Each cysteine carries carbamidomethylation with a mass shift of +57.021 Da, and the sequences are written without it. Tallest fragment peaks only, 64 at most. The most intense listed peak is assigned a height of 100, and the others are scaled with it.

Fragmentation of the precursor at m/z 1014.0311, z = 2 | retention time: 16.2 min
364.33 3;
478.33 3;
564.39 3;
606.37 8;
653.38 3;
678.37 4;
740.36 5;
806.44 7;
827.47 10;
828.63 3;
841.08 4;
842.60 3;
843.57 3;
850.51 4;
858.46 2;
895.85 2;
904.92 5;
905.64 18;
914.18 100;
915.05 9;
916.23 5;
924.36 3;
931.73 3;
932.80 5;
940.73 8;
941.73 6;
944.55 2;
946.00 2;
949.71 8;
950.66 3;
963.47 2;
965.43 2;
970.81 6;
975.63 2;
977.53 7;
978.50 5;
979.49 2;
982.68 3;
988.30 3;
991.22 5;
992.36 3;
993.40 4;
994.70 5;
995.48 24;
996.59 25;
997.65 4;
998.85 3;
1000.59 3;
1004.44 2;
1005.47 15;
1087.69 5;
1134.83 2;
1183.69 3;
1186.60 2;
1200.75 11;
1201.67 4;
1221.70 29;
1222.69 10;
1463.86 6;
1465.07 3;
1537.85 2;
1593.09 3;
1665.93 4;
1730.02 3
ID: SLPHENKPLALSSYQTNK - 99%
Modified residues: none; Formula: C89H143N25O29; Theoretical neutral mass: 2026.0484 Da; Error: -0.3 ppm; Cleavages seen: 11 of 17; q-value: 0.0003; Residues the ladder does not order: S1-L2, H4-E5, P8-A10, T16-K18
Assigned peaks:
ion	m/z
b5	564.39
y5	653.38
b6	678.37
y6	740.36
b7	806.44
y7	827.47
y7 13C	828.63
y16(2+)	914.18
y8	940.73
y8 13C	941.73
b10	1087.69
b11-NH3	1183.69
b11	1200.75
b11 13C	1201.67
y11	1221.70
y11 13C	1222.69
y13	1463.86
b14	1537.85
b15	1665.93
y15	1730.02

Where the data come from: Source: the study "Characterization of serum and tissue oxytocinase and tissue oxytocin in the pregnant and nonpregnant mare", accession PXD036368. Sampled organism(s): Equus caballus. Enzyme used for proteolysis: trypsin. Measurements were performed with Orbitrap Fusion as the instrument. Fragment m/z values are accurate only to about 0.5.